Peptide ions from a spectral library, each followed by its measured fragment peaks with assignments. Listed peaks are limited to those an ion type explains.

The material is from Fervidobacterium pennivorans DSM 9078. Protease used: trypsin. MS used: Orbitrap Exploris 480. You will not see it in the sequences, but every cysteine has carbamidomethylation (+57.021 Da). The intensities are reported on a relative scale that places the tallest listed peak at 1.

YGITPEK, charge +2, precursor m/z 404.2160
136.076/1.000 [immonium Y]|129.102/0.411 [y1-H2O+]|
373.208/0.362 [y3+]|644.361/0.254 [y6+]|
171.113/0.235 [internal GI]|147.113/0.233 [y1+]|
130.086/0.211 [y1-NH3+]|474.256/0.123 [y4+]|
227.102/0.077 [internal PE]|143.118/0.068 [internal GI-CO]|
221.094/0.064 [b2+]|193.097/0.052 [a2+]|
199.108/0.042 [internal TP]|276.154/0.035 [y2+]|
587.339/0.032 [y5+]|258.145/0.029 [y2-H2O+]|
355.197/0.028 [y3-H2O+]
Match confidence: 99%